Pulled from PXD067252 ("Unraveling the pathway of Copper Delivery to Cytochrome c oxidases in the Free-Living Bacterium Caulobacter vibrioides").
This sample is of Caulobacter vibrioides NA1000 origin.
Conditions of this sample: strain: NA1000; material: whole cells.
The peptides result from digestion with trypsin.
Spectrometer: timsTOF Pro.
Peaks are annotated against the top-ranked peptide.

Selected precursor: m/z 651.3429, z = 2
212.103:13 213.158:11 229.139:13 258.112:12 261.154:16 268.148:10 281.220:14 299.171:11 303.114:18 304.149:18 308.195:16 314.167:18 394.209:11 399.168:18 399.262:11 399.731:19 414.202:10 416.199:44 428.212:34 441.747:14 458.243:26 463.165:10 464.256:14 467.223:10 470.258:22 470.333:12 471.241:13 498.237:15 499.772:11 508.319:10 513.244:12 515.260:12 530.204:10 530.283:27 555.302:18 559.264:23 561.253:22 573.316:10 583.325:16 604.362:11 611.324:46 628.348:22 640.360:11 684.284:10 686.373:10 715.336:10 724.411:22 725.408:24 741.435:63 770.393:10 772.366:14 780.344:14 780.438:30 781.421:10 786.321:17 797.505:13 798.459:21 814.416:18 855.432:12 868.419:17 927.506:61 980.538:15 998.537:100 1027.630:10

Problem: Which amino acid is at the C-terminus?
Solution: Aspartate (D).

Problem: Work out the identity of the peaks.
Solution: 304.149 is y3 +VAD, 561.253 is y6 +GEA, 213.158 is b2 +IV, 628.348 is b6, 741.435 is b7 +I, 798.459 is b8 +G, 927.506 is b9 +E, 998.537 is b10 +A, 611.324 is b6-NH3, 724.411 is b7-NH3, 780.438 is b8-H2O, 781.421 is b8-NH3, 980.538 is b10-H2O, 258.112 is int GEA, 303.114 is int NMG, 416.199 is int LNMG, 458.243 is int VLNM

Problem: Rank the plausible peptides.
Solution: IVLNMGIGEAVAD (99%)

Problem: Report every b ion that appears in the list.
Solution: b2, b6, b7, b8, b9 and b10.